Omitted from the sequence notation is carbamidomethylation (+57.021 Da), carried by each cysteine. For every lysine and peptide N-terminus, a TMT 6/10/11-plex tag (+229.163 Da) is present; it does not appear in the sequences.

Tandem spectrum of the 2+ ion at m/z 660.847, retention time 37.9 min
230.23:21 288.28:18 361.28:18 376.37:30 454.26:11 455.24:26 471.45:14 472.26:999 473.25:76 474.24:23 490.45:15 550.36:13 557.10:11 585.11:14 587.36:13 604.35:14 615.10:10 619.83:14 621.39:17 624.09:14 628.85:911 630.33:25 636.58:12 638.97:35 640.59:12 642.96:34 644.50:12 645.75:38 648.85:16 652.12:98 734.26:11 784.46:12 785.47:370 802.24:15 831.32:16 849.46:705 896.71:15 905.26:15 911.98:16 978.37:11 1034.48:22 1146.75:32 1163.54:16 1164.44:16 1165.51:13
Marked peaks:
- 455.24: y4-NH3
- 472.26: y4
- 473.25: y4 isotope
- 652.12: precursor-H2O++
- 849.46: b5
- 1146.75: b8
Sequences that fit:
#1 MLM(ox)LDPAER (0.80)
#2 M(ox)LMLDPAER (0.20)
Protein: Peripheral plasma membrane protein CASK (CASK, O14936)

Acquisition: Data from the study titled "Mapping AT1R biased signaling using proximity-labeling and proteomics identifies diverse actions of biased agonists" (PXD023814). The sample was prepared from Homo sapiens. Recorded for this sample: material: cells (streptavidin-enriched proximity-labeled proteins); genotype: doxycycline-inducible AT1R-APEX overexpression; extract: biotin-streptavidin enrichment; method: TMT multiplexed labeling, Orbitrap. Enzyme: trypsin. How were the ions fragmented? By CID. Fragment m/z values are accurate only to about 0.5.